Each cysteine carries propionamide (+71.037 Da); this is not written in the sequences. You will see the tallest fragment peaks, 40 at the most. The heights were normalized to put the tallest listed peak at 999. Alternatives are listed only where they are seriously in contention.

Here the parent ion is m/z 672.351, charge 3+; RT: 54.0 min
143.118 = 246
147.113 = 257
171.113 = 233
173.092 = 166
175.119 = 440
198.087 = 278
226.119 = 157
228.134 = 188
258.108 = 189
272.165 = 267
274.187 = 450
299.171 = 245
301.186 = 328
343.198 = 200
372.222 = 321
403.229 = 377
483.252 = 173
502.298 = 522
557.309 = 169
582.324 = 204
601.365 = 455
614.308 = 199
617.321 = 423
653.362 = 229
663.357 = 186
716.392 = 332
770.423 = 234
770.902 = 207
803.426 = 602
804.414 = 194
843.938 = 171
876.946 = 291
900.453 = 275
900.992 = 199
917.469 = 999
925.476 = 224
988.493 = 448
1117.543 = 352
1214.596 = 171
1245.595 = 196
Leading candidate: GTGLTAVAVQEANSDVVEVR [0.99]
Molecular formula: C84H143N25O32
Calculated mass: 2014.0331 Da
Matched intensity: 72%
Bond coverage: 12 of 19
From protein: Sushi domain containing 2 (SUSD2, F1MSE7)
Precursor neutral mass: 2014.031 Da
Fragment matches:
- y(8), 917.47
- y(7), 803.43
- y(4), 502.30
- y(5), 601.37
- y(2), 274.19
- y(9), 988.49
- y(1), 175.12
- y(3), 403.23
- y(10), 1117.54
- y(6), 716.39
- y(5)++, 301.19
- b(3)-H2O, 198.09
- y(8)-NH3, 900.45
- internal GL-CO, 143.12
- internal AVQ, 299.17
- internal GL, 171.11
- b(8)-H2O, 653.36
- b(7)-H2O, 582.32
- internal GLTA, 343.20
- y(11)-H2O++, 614.31
- y(11), 1245.60
- internal QE, 258.11
- internal VQ, 228.13
- b(6)-H2O, 483.25
- y(16)++, 843.94
- internal TA, 173.09

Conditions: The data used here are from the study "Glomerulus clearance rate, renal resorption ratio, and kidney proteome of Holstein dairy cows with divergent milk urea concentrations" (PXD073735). Sample origin: Bos taurus. Sample details: strain: German Holstein; material: kidney cortex and medulla; medium: total mixed ration, 15% crude protein. Digestion protease: trypsin. Acquired on Q Exactive HF.